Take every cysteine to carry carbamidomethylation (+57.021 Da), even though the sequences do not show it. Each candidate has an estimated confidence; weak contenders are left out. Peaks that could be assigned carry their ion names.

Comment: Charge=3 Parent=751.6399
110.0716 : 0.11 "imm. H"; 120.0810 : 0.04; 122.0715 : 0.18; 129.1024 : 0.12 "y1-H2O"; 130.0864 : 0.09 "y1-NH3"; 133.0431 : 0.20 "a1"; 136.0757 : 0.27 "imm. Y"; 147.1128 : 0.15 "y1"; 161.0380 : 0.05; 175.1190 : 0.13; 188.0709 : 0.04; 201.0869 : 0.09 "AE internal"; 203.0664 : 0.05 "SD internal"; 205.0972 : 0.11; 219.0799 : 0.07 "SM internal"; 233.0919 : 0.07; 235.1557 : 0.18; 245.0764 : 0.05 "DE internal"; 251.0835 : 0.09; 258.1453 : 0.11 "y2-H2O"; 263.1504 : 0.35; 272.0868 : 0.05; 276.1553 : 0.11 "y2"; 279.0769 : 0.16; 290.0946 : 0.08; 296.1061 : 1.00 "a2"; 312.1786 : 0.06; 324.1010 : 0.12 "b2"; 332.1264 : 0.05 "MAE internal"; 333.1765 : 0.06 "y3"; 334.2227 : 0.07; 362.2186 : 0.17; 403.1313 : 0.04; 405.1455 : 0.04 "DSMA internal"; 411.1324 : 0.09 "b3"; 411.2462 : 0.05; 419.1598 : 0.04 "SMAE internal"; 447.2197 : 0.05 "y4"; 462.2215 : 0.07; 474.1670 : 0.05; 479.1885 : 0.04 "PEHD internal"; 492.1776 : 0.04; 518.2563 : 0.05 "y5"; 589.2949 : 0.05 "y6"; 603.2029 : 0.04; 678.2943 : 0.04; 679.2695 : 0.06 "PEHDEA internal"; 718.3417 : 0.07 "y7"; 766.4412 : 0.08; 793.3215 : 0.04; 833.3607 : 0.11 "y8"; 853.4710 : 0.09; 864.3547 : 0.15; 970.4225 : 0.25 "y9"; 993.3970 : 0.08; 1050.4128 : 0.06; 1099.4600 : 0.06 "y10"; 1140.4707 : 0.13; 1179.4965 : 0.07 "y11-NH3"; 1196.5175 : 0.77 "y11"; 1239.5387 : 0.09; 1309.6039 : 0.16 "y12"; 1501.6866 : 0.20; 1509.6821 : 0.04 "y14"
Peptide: CYSDSMAELPEHDEAANGEK 0.99
Molecular formula: C91H137N25O38S2 | Calculated monoisotopic mass: 2251.8998 Da | Precursor mass error: -0.8 ppm | Matched intensity: 60% | Backbone bonds with an ion: 15 of 19 | Precursor neutral mass: 2251.898 Da | Order not shown by the fragments: C1-Y2, D4-M6, A7-E8

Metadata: The study's record names Spodoptera frugiperda and Trichoplusia ni. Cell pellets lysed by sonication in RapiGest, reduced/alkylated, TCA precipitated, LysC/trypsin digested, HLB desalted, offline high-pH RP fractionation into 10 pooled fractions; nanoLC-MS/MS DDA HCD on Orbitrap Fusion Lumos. Recorded for this sample: strain: Sf21; material: cells; extract: tryptic peptides, high pH reversed-phase prefractionated; method: MaxQuant Andromeda peak list, HCD FTMS. Protease for the digest: trypsin. Fragment peaks have been charge-reduced to 1+ wherever their charge could be determined.